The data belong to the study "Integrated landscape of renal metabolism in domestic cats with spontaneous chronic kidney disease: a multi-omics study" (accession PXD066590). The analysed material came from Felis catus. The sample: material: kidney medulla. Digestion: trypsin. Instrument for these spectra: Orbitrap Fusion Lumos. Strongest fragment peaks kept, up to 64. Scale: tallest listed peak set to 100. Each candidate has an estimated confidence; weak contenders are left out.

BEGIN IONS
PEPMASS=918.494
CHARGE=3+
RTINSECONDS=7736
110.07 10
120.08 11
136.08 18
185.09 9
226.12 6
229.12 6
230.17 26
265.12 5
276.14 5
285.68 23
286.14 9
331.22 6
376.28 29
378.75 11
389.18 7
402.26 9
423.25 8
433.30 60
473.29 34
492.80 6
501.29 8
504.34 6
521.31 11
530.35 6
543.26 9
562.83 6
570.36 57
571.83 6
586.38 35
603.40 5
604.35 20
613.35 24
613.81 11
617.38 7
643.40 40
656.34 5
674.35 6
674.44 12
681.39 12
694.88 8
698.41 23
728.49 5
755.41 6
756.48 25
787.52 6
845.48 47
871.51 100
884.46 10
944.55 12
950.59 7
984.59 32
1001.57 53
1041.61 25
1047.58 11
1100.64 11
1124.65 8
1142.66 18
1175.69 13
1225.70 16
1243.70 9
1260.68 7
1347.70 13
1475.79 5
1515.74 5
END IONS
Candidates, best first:
- [TMT6plex]-TAAIGIDLGTTYSC[Carbamidomethyl]VGVFQHGK[TMT6plex] [near certain]
Formula: C117[13C]8H199N29[15N]2O36S; Share of listed intensity explained: 77%; Backbone bonds with an ion: 20 of 21; Protein: Heat shock protein family A (Hsp70) member 1B (LOC105260573, A0ABI7Y0D6); Order not shown by the fragments: T11-Y12
Matched peaks:
m/z 110.07: imm. H
m/z 120.08: imm. F
m/z 136.08: imm. Y
m/z 229.12: int ID
m/z 230.17: cleaved tag
m/z 265.12: int TY
m/z 276.14: int FQ
m/z 285.68: y3++
m/z 286.14: int GID
m/z 331.22: b1
m/z 376.28: y1
m/z 402.26: b2
m/z 423.25: y5++
m/z 433.30: y2
m/z 473.29: b3
m/z 501.29: y7++
m/z 570.36: y3
m/z 586.38: b4
m/z 643.40: b5
m/z 674.35: y10++
m/z 681.39: y4-NH3
m/z 698.41: y4
m/z 728.49: a6
m/z 756.48: b6
m/z 845.48: y5
m/z 871.51: b7
m/z 944.55: y6
m/z 984.59: b8
m/z 1001.57: y7
m/z 1041.61: b9
m/z 1100.64: y8
m/z 1124.65: b10-H2O
m/z 1142.66: b10
m/z 1225.70: b11-H2O
m/z 1260.68: y9
m/z 1347.70: y10
m/z 1475.79: b13-H2O